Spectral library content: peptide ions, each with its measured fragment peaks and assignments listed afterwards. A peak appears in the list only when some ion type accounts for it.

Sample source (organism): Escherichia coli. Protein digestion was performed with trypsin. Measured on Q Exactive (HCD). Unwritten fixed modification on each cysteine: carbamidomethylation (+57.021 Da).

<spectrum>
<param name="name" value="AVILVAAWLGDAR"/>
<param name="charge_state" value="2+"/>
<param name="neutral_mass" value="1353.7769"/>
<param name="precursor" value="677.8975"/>
<mz_array>112.09 143.12 158.09 159.09 171.11 175.12 185.16 199.18 213.16 227.17 229.13 242.15 244.09 246.16 258.12 284.20 326.24 329.16 355.23 361.18 369.29 397.28 418.20 428.23 514.26 531.29 717.37 788.40 859.44 958.51 1071.59 1184.68</mz_array>
<intensity_array>3 38 8 14 58 28 10 17 10 21 6 7 4 100 5 83 8 8 12 4 7 22 14 4 5 12 27 33 64 42 20 6</intensity_array>
<ion>"immonium R-NH3" "a2" "y1-NH3" "immonium W" "b2" "y1" "internal VI-CO" "internal IL-CO" "internal VI" "internal IL" "y2-NH3" "internal VAA" "internal GDA" "y2" "internal AW" "b3" "internal VIL" "internal AAW" "internal LVAA" "y3" "a4" "b4" "y4" "internal VAAW" "y5-NH3" "y5" "y6" "y7" "y8" "y9" "y10" "y11"</ion>
</spectrum>
Assignment confidence: near certain

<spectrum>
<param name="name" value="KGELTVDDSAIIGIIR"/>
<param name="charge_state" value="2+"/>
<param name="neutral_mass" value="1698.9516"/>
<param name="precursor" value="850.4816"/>
<mz_array>143.12 158.09 169.10 171.11 173.13 175.12 183.11 186.12 187.07 197.13 201.12 215.14 297.16 298.14 300.16 315.17 400.26 428.25 458.31 511.29 529.30 571.39 628.37 684.48 755.51 841.48 842.55 957.57 1072.60 1171.67 1272.72 1385.80 1571.87</mz_array>
<intensity_array>45 16 20 12 18 76 19 37 17 13 32 20 30 19 13 36 37 34 31 17 15 22 15 17 13 22 78 59 100 78 88 32 37</intensity_array>
<ion>"internal IG-CO" "y1-NH3" "b2-NH3" "internal IG" "internal TV-CO" "y1" "internal TV-H2O" "b2" "internal GE" "internal LT-H2O" "internal TV" "internal LT" "b3-H2O" "b3-NH3" "internal GEL" "b3" "a4" "b4" "y4" "b5-H2O" "b5" "y5" "b6" "y6" "y7" "parent-H2O(2+)" "y8" "y9" "y10" "y11" "y12" "y13" "y15"</ion>
</spectrum>
Assignment confidence: near certain

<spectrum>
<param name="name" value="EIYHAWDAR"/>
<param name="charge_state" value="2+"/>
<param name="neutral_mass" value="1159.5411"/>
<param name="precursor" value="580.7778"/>
<mz_array>84.04 86.10 102.05 110.07 112.09 136.08 158.09 175.12 181.11 209.10 215.14 225.12 229.13 243.13 246.16 273.13 301.13 344.15 361.18 372.17 373.15 378.18 459.71 510.21 515.26 516.26 525.24 543.26 547.26 571.77 596.28 614.29 618.30 755.36 897.38 918.42</mz_array>
<intensity_array>3 16 3 70 2 34 7 16 4 11 40 3 5 10 100 10 19 2 6 5 2 23 8 9 4 2 6 4 15 6 3 3 41 21 3 13</intensity_array>
<ion>"immonium E-H2O" "immonium L/I" "a1" "immonium H" "immonium R-NH3" "immonium Y" "y1-NH3" "y1" "internal HA-CO" "internal HA" "a2" "b2-H2O" "y2-NH3" "b2" "y2" "internal YH-CO" "internal YH" "y3-NH3" "y3" "internal YHA" "internal AWD" "y6(2+)" "y7(2+)" "internal HAWD" "a4" "y8(2+)" "b4-H2O" "b4" "y4" "parent-H2O(2+)" "b5-H2O" "b5" "y5" "y6" "b7-H2O" "y7"</ion>
</spectrum>
Assignment confidence: near certain

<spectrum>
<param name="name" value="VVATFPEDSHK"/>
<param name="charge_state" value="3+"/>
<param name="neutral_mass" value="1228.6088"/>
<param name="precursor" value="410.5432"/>
<mz_array>110.07 120.08 129.10 130.09 143.12 145.10 147.11 155.08 171.11 171.15 173.09 199.14 221.13 225.10 227.10 231.11 249.12 254.15 266.16 270.18 272.16 284.17 342.13 347.66 356.67 371.20 429.16 430.20 468.22 469.16 486.23 566.22 597.26 615.27 694.31 712.32</mz_array>
<intensity_array>14 100 8 4 6 9 7 5 7 59 10 18 17 7 4 2 2 8 4 2 3 10 3 8 28 10 3 6 5 3 10 8 4 8 6 45</intensity_array>
<ion>"immonium H" "immonium F" "y1-H2O" "y1-NH3" "internal VA-CO" "internal AT-CO" "y1" "internal AT-H2O" "internal VA" "a2" "internal AT" "b2" "internal TF-CO" "internal SH" "internal PE" "internal TF-H2O" "internal TF" "internal VAT-H2O" "y2-H2O" "b3" "internal VAT" "y2" "internal PED" "y6-H2O(2+)" "y6(2+)" "y3" "internal PEDS" "y7(2+)" "y4-H2O" "internal EDSH" "y4" "internal PEDSH" "y5-H2O" "y5" "y6-H2O" "y6"</ion>
</spectrum>
Assignment confidence: near certain

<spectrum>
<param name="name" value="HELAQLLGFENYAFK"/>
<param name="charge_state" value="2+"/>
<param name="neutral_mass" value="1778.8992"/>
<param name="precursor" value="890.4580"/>
<mz_array>129.10 130.09 136.08 147.11 177.10 200.10 205.10 215.14 226.08 239.11 242.15 243.13 244.09 249.10 267.11 276.17 277.12 278.11 294.18 313.19 334.14 349.15 362.18 365.22 380.19 426.27 451.23 528.28 551.29 579.29 642.32 664.38 692.37 708.35 771.37 805.46 862.48 918.44 975.46 1009.54 1088.54 1138.58 1201.62 1252.63 1312.66 1329.68 1400.72 1513.79</mz_array>
<intensity_array>30 16 34 27 6 8 7 8 5 46 5 7 8 25 100 7 6 7 31 14 5 7 58 17 27 4 21 10 4 29 13 7 26 4 8 15 11 7 22 6 15 6 8 9 5 4 8 7</intensity_array>
<ion>"y1-H2O" "y1-NH3" "immonium Y" "y1" "internal GF-CO" "internal AQ" "internal GF" "internal EL-CO" "internal EN-H2O" "a2" "internal QL" "internal EL" "internal EN" "b2-H2O" "b2" "y2-H2O" "internal FE" "internal NY" "y2" "internal LAQ" "internal GFE" "internal NYA" "b3-H2O" "y3" "b3" "internal LAQL" "b4" "y4" "a5" "b5" "y5" "a6" "b6" "b12(2+)" "y6" "b7" "b8" "y7" "y8" "b9" "y9" "b10" "y10" "b11" "y11-NH3" "y11" "y12" "y13"</ion>
</spectrum>
Assignment confidence: near certain

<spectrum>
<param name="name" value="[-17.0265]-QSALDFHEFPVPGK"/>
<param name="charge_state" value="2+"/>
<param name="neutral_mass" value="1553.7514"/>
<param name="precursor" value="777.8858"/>
<mz_array>110.07 120.08 127.09 129.10 130.09 147.11 155.08 157.13 169.13 185.13 186.12 187.11 197.13 201.12 204.13 229.12 267.11 283.18 285.13 300.15 301.19 355.20 383.19 396.17 414.18 497.31 498.22 529.20 561.24 754.35 782.34 883.40 911.39 1030.46 1040.44 1058.46 1155.51 1226.58 1254.58</mz_array>
<intensity_array>25 30 4 27 16 27 9 3 7 3 11 3 5 5 43 3 6 7 7 4 100 5 5 4 13 3 15 4 3 7 18 8 29 5 3 27 7 3 8</intensity_array>
<ion>"immonium H" "immonium F" "internal PG-CO" "y1-H2O" "y1-NH3" "y1" "internal PG" "internal AL-CO" "internal PV-CO" "internal AL" "y2-H2O" "y2-NH3" "internal PV" "internal LD-CO" "y2" "internal LD" "internal HE" "y3-H2O" "internal FH" "internal ALD" "y3" "a4" "b4" "internal FHE-H2O" "internal FHE" "y5" "b5" "internal DFHE" "internal FHEF" "a7" "b7" "a8" "b8" "a9" "b9-H2O" "b9" "b10" "a11" "b11"</ion>
</spectrum>
Assignment confidence: near certain